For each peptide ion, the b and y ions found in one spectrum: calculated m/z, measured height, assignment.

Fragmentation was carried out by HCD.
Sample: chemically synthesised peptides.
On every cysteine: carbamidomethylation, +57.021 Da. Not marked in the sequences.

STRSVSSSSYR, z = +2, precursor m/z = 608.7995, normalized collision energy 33
175.1190; 47 (y1)
189.0870; 23 (b2)
345.1881; 33 (b3)
599.2784; 23 (y5)
686.3104; 88 (y6)
785.3788; 30 (y7)
872.4108; 100 (y8)
879.4166; 54 (b9)
1042.4800; 32 (b10)

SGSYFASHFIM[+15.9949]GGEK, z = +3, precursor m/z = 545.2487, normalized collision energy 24
145.0608; 24 (b2)
147.1128; 5 (y1)
232.0928; 15 (b3)
395.1561; 3 (b4)
467.7262; 6 (y8^2+)
511.2422; 15 (y9^2+)
542.2245; 3 (b5)
546.7607; 44 (y10^2+)
620.2950; 100 (y11^2+)
650.3178; 4 (y6)
701.8267; 46 (y12^2+)
745.3427; 65 (y13^2+)
773.8534; 24 (y14^2+)
797.3862; 7 (y7)
934.4451; 3 (y8)

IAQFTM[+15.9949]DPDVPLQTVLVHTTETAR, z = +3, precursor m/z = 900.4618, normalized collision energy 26
175.1190; 3 (y1)
185.1284; 13 (b2)
313.1870; 52 (b3)
408.2039; 7 (y7^2+)
457.7382; 3 (y8^2+)
460.2554; 16 (b4)
514.2802; 2 (y9^2+)
561.3031; 7 (b5)
563.8144; 2 (y10^2+)
577.2940; 8 (y5)
614.3383; 2 (y11^2+)
678.3417; 20 (y6)
708.3385; 3 (b6)
783.4359; 74 (y14^2+)
815.4006; 43 (y7)
823.3655; 19 (b7)
914.4690; 22 (y8)
939.0100; 100 (y17^2+)
996.5234; 33 (y18^2+)
1027.5531; 31 (y9)
1070.0411; 20 (y19^2+)
1120.5649; 36 (y20^2+)
1126.6215; 8 (y10)
1134.5135; 13 (b10)
1194.0992; 21 (y21^2+)
1227.6692; 15 (y11)
1355.7278; 7 (y12)
1565.8646; 20 (y14)

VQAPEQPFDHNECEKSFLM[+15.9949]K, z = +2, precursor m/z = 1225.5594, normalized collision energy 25
228.1343; 45 (b2)
294.1482; 37 (y2)
299.1714; 33 (b3)
407.2323; 42 (y3)
554.3007; 24 (y4)
575.2698; 22 (b10^2+)
641.3327; 100 (y5)
653.3253; 74 (b6)
769.4277; 39 (y6)
963.4297; 26 (y15^2+)
1012.4734; 85 (b9)
1076.4773; 55 (y17^2+)
1111.9958; 43 (y18^2+)
1149.5323; 37 (b10)
1438.6454; 63 (y11)

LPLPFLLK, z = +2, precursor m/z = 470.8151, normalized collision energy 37
147.1128; 13 (y1)
211.1441; 45 (b2)
260.1969; 16 (y2)
309.2047; 6 (y5^2+)
324.2282; 3 (b3)
373.2809; 15 (y3)
414.2731; 7 (y7^2+)
520.3494; 8 (y4)
568.3494; 10 (b5)
617.4021; 100 (y5)
681.4334; 3 (b6)
730.4861; 19 (y6)
827.5389; 12 (y7)

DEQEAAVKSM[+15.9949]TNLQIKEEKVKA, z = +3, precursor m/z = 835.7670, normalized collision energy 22
218.1499; 100 (y2)
245.0768; 44 (b2)
317.2183; 19 (y3)
373.1354; 43 (b3)
502.1780; 36 (b4)
573.2151; 35 (b5)
644.2522; 55 (b6)
717.3325; 24 (b13^2+)
743.3206; 29 (b7)
817.9427; 43 (y14^2+)
881.9902; 66 (y15^2+)
931.5244; 27 (y16^2+)
944.5775; 34 (y8)
967.0430; 47 (y17^2+)
1002.5615; 60 (y18^2+)
1067.0829; 28 (y19^2+)
1144.5756; 35 (b20^2+)

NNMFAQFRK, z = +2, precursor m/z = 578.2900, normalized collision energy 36
147.1128; 16 (y1)
229.0931; 86 (b2)
303.2139; 8 (y2)
360.1336; 25 (b3)
398.7269; 3 (y6^2+)
450.2823; 12 (y3)
464.2471; 2 (y7^2+)
578.3409; 31 (y4)
649.3780; 85 (y5)
796.4464; 100 (y6)
927.4869; 43 (y7)

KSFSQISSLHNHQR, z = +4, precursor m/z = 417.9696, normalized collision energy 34
175.1190; 36 (y1)
303.1775; 50 (y2)
346.1728; 59 (y5^2+)
402.7148; 21 (y6^2+)
440.2365; 20 (y3)
446.2308; 34 (y7^2+)
450.2347; 11 (b4)
489.7468; 100 (y8^2+)
546.2889; 12 (y9^2+)
554.2794; 57 (y4)
578.2933; 26 (b5)
691.3383; 33 (y5)
978.4864; 5 (y8)

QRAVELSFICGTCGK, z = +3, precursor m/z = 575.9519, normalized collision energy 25
147.1128; 4 (y1)
204.1343; 5 (y2)
292.6612; 2 (b5^2+)
341.6360; 18 (y6^2+)
349.2032; 4 (b6^2+)
364.1649; 6 (y3)
392.7192; 7 (b7^2+)
398.1780; 17 (y7^2+)
455.2725; 2 (b4)
465.2126; 4 (y4)
466.2534; 7 (b8^2+)
471.7122; 9 (y8^2+)
515.2283; 2 (y9^2+)
522.2341; 37 (y5)
522.7955; 4 (b9^2+)
584.3151; 14 (b5)
602.8108; 2 (b10^2+)
631.3215; 1 (b11^2+)
681.8453; 1 (b12^2+)
682.2647; 100 (y6)
697.3992; 13 (b6)
784.4312; 28 (b7)
795.3488; 38 (y7)
931.4996; 49 (b8)
942.4172; 12 (y8)
1029.4492; 5 (y9)
1044.5836; 12 (b9)

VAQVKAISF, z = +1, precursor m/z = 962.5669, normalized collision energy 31
171.1128; 8 (b2)
299.1714; 100 (b3)
398.2398; 40 (b4)
526.3348; 9 (b5)
565.3344; 22 (y5)
597.3719; 84 (b6)
664.4028; 7 (y6)
710.4559; 46 (b7)
797.4880; 13 (b8)